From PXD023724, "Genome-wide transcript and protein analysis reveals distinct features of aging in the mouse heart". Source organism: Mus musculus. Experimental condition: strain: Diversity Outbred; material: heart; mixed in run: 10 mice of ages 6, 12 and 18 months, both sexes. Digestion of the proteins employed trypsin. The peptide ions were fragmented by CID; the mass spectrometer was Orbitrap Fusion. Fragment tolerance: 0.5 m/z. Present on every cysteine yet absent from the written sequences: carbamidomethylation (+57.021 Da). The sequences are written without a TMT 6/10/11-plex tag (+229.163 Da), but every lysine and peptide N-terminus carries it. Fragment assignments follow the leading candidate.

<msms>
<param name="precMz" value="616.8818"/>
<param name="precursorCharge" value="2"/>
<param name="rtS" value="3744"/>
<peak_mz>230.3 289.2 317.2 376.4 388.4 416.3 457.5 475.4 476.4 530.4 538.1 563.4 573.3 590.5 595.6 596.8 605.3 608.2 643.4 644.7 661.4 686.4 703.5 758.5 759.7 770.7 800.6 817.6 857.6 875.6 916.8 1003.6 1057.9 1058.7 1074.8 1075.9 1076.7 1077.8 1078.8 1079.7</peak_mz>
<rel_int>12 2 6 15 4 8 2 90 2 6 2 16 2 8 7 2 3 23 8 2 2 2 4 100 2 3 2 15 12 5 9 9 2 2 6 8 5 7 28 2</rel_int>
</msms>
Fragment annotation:
289.2 a1
317.2 b1
376.4 y1
388.4 a2
416.3 b2
475.4 y2
476.4 y2 M+1
530.4 b3
590.5 y3
608.2 precursor-H2O(2+)
643.4 b4
703.5 y4
758.5 b5
759.7 b5 M+1
817.6 y5
857.6 b6
916.8 y6
Likeliest peptide: SVNLDVK - 99%
Chemical formula: C49[13C]8H99N11[15N]2O16
Share of listed intensity explained: 71%
Source protein: Alpha-crystallin B chain (Cryab, P23927)
Neutral mass: 1231.749 Da
Specificity: one end was not made by the enzyme
Residues the ladder does not order: none